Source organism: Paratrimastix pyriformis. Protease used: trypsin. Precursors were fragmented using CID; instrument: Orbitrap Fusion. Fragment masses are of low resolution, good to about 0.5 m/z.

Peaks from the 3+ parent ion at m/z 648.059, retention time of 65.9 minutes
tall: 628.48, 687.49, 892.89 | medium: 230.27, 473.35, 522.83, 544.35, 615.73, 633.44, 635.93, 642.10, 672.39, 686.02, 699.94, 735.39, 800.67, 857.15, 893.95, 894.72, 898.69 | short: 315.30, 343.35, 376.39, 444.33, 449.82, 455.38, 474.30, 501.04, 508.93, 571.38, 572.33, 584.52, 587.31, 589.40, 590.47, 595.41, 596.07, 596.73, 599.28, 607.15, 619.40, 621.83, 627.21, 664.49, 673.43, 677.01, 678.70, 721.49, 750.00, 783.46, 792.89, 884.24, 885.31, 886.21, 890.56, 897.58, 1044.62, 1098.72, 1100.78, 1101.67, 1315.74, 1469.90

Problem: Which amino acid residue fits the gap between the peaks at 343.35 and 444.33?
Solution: The residue mass of threonine (T) is 101.05, which matches the gap of 100.98.

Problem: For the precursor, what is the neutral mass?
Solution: 1941.155 Da = 3 × (m/z − 1.00728).

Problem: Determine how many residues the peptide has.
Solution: Number of residues: 12.

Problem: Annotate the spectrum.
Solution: {"376.39": "y1", "473.35": "y2", "615.73": "y4", "672.39": "y5", "898.69": "y7", "628.48": "y8²⁺", "686.02": "y9²⁺", "750.00": "y10²⁺", "800.67": "y11²⁺", "343.35": "b1", "444.33": "b2", "687.49": "b4", "522.83": "b5²⁺", "571.38": "b6²⁺", "635.93": "b7²⁺", "664.49": "b8²⁺", "699.94": "b9²⁺", "1469.90": "b10", "735.39": "b10²⁺", "455.38": "y2-H2O", "783.46": "y6-H2O", "619.40": "y8-H2O²⁺", "315.30": "a1", "642.10": "p-H2O³⁺", "474.30": "y2 isotope", "673.43": "y5 isotope"}

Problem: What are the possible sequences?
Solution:
#1 [+229.1629]-LTQDK[+229.1629]PEGAAPK[+229.1629], secure, 99%

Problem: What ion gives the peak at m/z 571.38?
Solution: m/z 571.38 is assigned as b6²⁺, that is, the first 6 residues (LTQDKP), charge 2+.

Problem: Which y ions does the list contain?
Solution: y1, y2, y4, y5, y7, y8, y9, y10 and y11.

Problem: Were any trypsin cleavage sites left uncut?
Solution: No missed sites.

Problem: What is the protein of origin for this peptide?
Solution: E3 ubiquitin-protein ligase HECTD1 (PAPYR_4503, A0ABQ8ULW6), residues 155 to 166.